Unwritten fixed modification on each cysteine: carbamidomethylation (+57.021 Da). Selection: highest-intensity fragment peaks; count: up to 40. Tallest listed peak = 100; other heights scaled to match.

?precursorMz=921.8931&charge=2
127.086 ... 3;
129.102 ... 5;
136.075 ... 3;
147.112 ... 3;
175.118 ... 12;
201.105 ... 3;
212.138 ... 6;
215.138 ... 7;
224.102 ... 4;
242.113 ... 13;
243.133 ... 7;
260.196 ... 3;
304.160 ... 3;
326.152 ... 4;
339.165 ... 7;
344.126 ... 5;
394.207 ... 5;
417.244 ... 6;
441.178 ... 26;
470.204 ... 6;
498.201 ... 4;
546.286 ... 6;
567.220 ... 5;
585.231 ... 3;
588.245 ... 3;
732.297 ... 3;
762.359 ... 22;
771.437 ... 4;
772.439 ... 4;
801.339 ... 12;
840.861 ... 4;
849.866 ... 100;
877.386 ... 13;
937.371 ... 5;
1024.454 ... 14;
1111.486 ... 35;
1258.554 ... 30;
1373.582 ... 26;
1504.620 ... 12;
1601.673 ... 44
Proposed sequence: SGPPMDFSFDSEELER
Conf.: very high
Competing matches: none found
Explained intensity: 90%
Bond coverage: 13 of 15
Termini: one end was not made by the enzyme
Stretches of unproven order: S1-G2, S11-E12
Peak annotations: 849.866 [y14++]; 1601.673 [y13]; 1111.486 [y9]; 1258.554 [y10]; 1373.582 [y11]; 441.178 [internal PPMD]; 762.359 [y6]; 1024.454 [y8]; 242.113 [b3]; 877.386 [y7]; 801.339 [y13++]; 175.118 [y1]; 1504.620 [y12]; 215.138 [internal EL-CO]; 339.165 [b4]; 243.133 [internal EL]; 417.244 [y3]; 546.286 [y4]; 470.204 [b5]; 344.126 [internal PMD]; 567.220 [b6-H2O]; 326.152 [internal PPM]; 224.102 [b3-H2O]; 840.861 [y14-H2O++]; 585.231 [b6]; 588.245 [internal PPMDF]; 304.160 [y2]; 732.297 [b7]

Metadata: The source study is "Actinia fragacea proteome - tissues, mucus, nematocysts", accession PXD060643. The sample derives from Actinia fragacea. The sample: material: nematocysts; extract: SDT buffer protein extract, trypsin digest. Enzymatic digestion was performed using trypsin. Instrument used: Q Exactive HF.